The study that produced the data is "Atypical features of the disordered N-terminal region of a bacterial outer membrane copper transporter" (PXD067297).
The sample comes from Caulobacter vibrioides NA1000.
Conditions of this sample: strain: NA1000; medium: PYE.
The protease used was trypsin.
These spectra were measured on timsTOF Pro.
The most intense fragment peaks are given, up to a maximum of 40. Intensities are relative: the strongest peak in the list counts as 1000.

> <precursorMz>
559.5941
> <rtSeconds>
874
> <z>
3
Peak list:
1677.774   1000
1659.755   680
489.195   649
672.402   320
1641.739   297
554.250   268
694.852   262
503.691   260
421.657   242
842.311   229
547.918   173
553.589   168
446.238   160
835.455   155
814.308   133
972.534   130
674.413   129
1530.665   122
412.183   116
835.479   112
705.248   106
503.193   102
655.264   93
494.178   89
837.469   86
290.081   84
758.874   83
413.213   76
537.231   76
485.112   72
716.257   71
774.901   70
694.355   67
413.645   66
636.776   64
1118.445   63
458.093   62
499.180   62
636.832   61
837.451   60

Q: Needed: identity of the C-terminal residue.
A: Lysine, K.

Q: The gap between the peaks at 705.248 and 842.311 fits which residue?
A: The interval measures 137.063 and matches histidine (H), residue mass 137.059.

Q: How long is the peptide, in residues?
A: Residues: 14.

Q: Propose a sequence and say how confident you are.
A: C[Carbamidomethyl]EDKGDHYLINGQK
Est. probability: 99%
Next best: n/a

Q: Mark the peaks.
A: 446.238 y4, 672.402 y6, 835.479 y7, 972.534 y8, 636.832 y11++, 694.355 y12++, 758.874 y13++, 290.081 b2, 705.248 b6, 842.311 b7, 421.657 b7++, 503.193 b8++, 1118.445 b9, 1530.665 b13, 494.178 b8-H2O++, 553.589 parent-H2O+++, 413.213 internal INGQ